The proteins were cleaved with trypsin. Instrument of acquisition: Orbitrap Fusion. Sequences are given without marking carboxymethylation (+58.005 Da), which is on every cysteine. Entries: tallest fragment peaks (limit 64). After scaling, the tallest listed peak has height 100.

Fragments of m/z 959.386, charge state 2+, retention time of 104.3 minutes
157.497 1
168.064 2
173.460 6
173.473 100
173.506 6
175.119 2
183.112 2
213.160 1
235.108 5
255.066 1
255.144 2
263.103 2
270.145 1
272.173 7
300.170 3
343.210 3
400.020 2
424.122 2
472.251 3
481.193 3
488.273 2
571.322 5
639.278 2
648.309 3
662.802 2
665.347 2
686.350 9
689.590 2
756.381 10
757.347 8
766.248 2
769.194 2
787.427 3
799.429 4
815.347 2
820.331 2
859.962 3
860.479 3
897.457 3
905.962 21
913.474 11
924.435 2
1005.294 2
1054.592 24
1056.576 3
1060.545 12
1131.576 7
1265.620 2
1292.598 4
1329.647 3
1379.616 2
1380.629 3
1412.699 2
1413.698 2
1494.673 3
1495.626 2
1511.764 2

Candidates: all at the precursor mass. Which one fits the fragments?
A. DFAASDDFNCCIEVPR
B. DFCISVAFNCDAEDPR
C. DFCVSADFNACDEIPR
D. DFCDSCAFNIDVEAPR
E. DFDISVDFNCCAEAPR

D = DFCDSCAFNIDVEAPR. b and y ions that find a matching peak: 3 for A, 5 for B, 5 for C, 16 for D and 5 for E.

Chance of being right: 0.99
Fragment annotation: 175.119 y1+ | 272.173 y2+ | 343.210 y3+ | 472.251 y4+ | 571.322 y5+ | 686.350 y6+ | 799.429 y7+ | 913.474 y8+ | 1060.545 y9+ | 1131.576 y10+ | 1292.598 y11+ | 1379.616 y12+ | 1494.673 y13+ | 263.103 b2+ | 424.122 b3+ | 1005.294 b8+ | 255.144 y2-NH3+ | 769.194 b6-H2O+ | 235.108 a2+ | 1380.629 y12+ isotope